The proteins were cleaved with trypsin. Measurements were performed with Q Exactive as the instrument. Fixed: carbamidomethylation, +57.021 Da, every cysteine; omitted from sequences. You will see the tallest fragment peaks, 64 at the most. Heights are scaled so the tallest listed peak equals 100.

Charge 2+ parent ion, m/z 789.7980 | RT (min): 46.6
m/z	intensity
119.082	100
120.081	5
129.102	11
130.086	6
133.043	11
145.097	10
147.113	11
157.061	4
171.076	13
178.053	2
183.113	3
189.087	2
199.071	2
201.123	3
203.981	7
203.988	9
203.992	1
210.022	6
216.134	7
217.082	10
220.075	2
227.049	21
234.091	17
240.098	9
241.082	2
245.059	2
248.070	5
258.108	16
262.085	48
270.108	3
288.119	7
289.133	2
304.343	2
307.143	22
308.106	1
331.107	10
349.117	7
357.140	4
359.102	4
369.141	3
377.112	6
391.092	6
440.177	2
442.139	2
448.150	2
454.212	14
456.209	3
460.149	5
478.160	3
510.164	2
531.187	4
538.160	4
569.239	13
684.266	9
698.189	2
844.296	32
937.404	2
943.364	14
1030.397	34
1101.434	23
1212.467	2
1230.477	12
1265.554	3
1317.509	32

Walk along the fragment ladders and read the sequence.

At charge 2+, a precursor m/z of 789.7980 gives a neutral mass of 1577.581 Da.

Beginning at water plus a proton (19.018), read the y ions from the C-terminus:
y1 147.113: +128.095 = K
y2 307.143: +160.030 = C(+57.02)
y3 454.212: +147.069 = F
y4 569.239: +115.027 = D
y5 684.266: +115.027 = D
y6 844.296: +160.030 = C(+57.02)
y7 943.364: +99.068 = V
y8 1030.397: +87.033 = S
y9 1101.434: +71.037 = A
y10 1230.477: +129.043 = E
y11 1317.509: +87.032 = S
Whole peptide (MH+) minus the last y ion: 261.08 = a gap (could be C(+57.02) + T, or M(+15.99) + N, in either order)

b ladder (N-terminus first), start = proton (1.007):
b2 262.085: +261.078 = a gap (could be C(+57.02) + T, or M(+15.99) + N, in either order)
b3 349.117: +87.032 = S
b4 478.160: +129.043 = E

Combined: [261.078]SEASVCDDFCK. These steps give only the mass of each gap.

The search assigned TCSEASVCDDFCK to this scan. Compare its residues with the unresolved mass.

261.078: TC(cam), 261.078 by calculation
Its calculated mass is 1577.580 Da, and the precursor gives 1577.581.

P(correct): 99%
Peak identities: 120.081 is immonium F; 129.102 is y1-H2O; 130.086 is y1-NH3; 133.043 is immonium C(cam); 147.113 is y1; 189.087 is int SE-CO; 199.071 is int SE-H2O; 217.082 is int SE; 220.075 is int CS-CO; 234.091 is a2; 248.070 is int CS; 262.085 is b2; 270.108 is int SEA-H2O; 288.119 is int SEA; 289.133 is y2-H2O; 307.143 is y2; 308.106 is int FC; 331.107 is b3-H2O; 349.117 is b3; 359.102 is int CSE-H2O; 377.112 is int CSE; 391.092 is int CDD; 448.150 is int CSEA; 454.212 is y3; 460.149 is b4-H2O; 478.160 is b4; 531.187 is b5-H2O; 538.160 is int CDDF; 569.239 is y4; 684.266 is y5; 844.296 is y6; 943.364 is y7; 1030.397 is y8; 1101.434 is y9; 1212.467 is y10-H2O; 1230.477 is y10; 1317.509 is y11